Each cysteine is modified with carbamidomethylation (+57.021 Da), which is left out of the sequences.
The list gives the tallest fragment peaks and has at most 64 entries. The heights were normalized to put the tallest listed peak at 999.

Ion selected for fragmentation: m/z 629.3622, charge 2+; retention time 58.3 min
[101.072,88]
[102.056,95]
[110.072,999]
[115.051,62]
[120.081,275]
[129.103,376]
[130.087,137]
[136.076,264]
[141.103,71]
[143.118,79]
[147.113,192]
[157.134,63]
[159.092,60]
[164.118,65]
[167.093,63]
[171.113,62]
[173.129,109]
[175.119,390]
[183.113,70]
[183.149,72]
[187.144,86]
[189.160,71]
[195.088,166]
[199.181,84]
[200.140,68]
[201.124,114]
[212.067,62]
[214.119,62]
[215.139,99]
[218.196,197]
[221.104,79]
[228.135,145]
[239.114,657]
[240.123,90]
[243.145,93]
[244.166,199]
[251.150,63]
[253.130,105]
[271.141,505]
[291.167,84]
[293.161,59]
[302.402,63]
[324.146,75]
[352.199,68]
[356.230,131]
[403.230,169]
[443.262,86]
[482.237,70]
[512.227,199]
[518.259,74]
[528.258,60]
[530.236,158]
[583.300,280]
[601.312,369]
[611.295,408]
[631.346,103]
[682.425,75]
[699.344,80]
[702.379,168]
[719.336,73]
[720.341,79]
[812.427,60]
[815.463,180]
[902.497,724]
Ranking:
1. LK(gg)SLALDIDR (prob. 99%)
Modified residues: a diglycine remnant of ubiquitin on K2 | Intensity explained: 19% | Observed mass: 1256.710 Da | Residues whose order the peaks leave open: L1-K2, I8-D9
Fragment matches: y1 (175.119), b2 (356.230), y3 (403.230), b3 (443.262), y4 (518.259), y5 (631.346), y6 (702.379), y7 (815.463), y8 (902.497)

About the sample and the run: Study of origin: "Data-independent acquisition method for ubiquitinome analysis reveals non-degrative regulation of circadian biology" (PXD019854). Organism(s): Homo sapiens. Recorded for this sample: strain: U2OS; material: cells; treatment: MG132 (proteasome inhibitor); dose: 10 µM; time: 4 h; medium: DMEM with 10% fetal bovine serum; extract: diGly (K-ε-GG) antibody enrichment; fraction: pool P2. Protein cleavage by trypsin. Instrument: Q Exactive, HCD.